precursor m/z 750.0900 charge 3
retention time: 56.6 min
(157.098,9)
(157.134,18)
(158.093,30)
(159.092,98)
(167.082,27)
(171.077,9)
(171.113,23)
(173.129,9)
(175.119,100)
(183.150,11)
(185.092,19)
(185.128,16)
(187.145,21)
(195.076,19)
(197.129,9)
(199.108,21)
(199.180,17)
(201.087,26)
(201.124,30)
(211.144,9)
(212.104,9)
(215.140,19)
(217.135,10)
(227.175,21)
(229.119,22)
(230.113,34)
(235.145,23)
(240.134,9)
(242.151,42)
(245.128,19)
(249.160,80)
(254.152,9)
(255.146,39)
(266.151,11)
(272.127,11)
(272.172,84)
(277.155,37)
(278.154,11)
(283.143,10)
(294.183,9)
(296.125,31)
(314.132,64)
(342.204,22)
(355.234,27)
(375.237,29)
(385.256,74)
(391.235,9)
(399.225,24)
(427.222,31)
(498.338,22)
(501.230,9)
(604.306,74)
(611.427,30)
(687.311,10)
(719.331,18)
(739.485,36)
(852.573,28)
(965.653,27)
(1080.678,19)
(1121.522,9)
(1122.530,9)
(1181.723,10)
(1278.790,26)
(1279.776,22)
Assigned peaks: 157.098 int(PS-CO), 158.093 y1-NH3, 159.092 imm. W, 167.082 int(PS-H2O), 171.113 int(PT-CO), 175.119 y1, 183.150 int(LP-CO), 185.092 int(PS), 197.129 int(VP), 199.108 int(PT), 199.180 int(LL-CO), 201.087 int(AE), 201.124 int(DL-CO), 211.144 int(LP), 212.104 b2-H2O, 227.175 int(LL), 229.119 int(DL), 230.113 b2, 242.151 int(LQ), 255.146 y2-NH3, 272.127 int(AEA), 272.172 y2, 283.143 b3-H2O, 342.204 int(DLL), 355.234 int(LLQ), 385.256 y3, 427.222 int(PTDL), 498.338 y4, 501.230 b5, 611.427 y5, 687.311 b6, 739.485 y6, 852.573 y7, 965.653 y8, 1080.678 y9, 1181.723 y10, 1278.790 y11
Peptide: TQAEAWPSVPTDLLQLLLPR
Assignment confidence: 0.90
Modifications: none | Molecular formula: C103H166N26O30 | Monoisotopic mass: 2247.2263 Da | Matched intensity: 63% | Cleavages seen: 14 of 19 | Protein: Galectin-3-binding protein (LGALS3BP, Q08380) | Position in protein: 291-310 | Protein's organism: Homo sapiens | Neutral mass: 2247.248 Da | Residues the ladder does not order: T1-Q2, A3-A5, P7-V9

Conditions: Sample source (organism): Homo sapiens. Sample conditions: material: urinary exosomes. Ions fragmented via HCD.